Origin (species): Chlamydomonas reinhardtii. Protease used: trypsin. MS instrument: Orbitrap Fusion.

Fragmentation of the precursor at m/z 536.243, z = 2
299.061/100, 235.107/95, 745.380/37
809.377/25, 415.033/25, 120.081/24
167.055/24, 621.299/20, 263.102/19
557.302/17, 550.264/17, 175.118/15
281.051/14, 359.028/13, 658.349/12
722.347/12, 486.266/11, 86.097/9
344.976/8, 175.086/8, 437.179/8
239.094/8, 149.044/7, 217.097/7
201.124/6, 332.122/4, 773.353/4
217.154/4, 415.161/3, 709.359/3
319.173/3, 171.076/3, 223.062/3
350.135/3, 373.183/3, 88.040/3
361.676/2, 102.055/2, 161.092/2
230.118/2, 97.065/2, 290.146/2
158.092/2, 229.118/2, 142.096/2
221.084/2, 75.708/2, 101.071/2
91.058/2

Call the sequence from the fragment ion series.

Precursor record: m/z 536.243 | charge 2+ | neutral mass 1070.471 Da.

For the y series, read from the C-terminus and start from water plus a proton (19.018):
y1 175.118: +156.100 = R
y2 290.146: +115.028 = D
y3 437.179: +147.033 = M(+15.99)
y4 550.264: +113.085 = L/I
y5 621.299: +71.035 = A
y6 722.347: +101.048 = T
y7 809.377: +87.030 = S
From the final y ion to the full peptide (MH+): 262.10 = possibly D + F (order not shown)

For the b series, read from the N-terminus and start from a proton (1.007):
b2 263.102: +262.095 = possibly D + F, or M + M (order not shown)
b3 350.135: +87.033 = S

These singly charged ions give only part of the sequence: <262.095>STALM[Oxidation]DR. Any L could be I.

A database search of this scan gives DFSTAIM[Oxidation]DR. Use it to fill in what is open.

DF accounts for the 262.095 gap (calc. 262.095).
The whole peptide comes to 1070.470 Da, against 1070.471 measured.

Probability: 99%
Fragment annotation: 86.097 (L/I immonium); 88.040 (a1); 120.081 (F immonium); 158.092 (y1-NH3); 175.118 (y1); 235.107 (a2); 263.102 (b2); 290.146 (y2); 332.122 (b3-H2O); 350.135 (b3); 361.676 (y6(2+)); 373.183 (y3-CH4SO); 437.179 (y3); 486.266 (y4-CH4SO); 550.264 (y4); 557.302 (y5-CH4SO); 621.299 (y5); 658.349 (y6-CH4SO); 722.347 (y6); 745.380 (y7-CH4SO); 809.377 (y7)